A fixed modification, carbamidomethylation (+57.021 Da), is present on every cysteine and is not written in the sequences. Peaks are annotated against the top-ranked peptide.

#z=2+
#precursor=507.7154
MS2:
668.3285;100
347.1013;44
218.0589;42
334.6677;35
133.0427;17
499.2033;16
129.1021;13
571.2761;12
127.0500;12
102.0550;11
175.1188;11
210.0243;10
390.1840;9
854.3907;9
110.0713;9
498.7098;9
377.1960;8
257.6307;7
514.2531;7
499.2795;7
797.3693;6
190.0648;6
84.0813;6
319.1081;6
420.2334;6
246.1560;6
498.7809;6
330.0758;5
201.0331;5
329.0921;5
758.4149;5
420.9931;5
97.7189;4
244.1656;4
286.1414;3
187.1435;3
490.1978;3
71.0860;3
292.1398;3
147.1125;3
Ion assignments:
102.0550: immonium E
110.0713: immonium H
133.0427: a1
175.1188: y1
190.0648: a2
218.0589: b2
246.1560: y2
257.6307: y4++
286.1414: y5++
292.1398: PGH internal
319.1081: a3
329.0921: b3-H2O
334.6677: y6++
347.1013: b3
377.1960: y3
390.1840: y7-H2O++
498.7098: parent-H2O++
499.2033: parent-NH3++
514.2531: y4
571.2761: y5
668.3285: y6
797.3693: y7
854.3907: y8
Match: CGEPGHMAR
Certainty: 99%
Calculated mass: 1013.4171 Da
Precursor error: -0.9 ppm
Bonds covered: 8 of 8
Observed mass: 1013.416 Da

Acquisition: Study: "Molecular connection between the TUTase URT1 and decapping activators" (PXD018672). Source organism: Arabidopsis thaliana.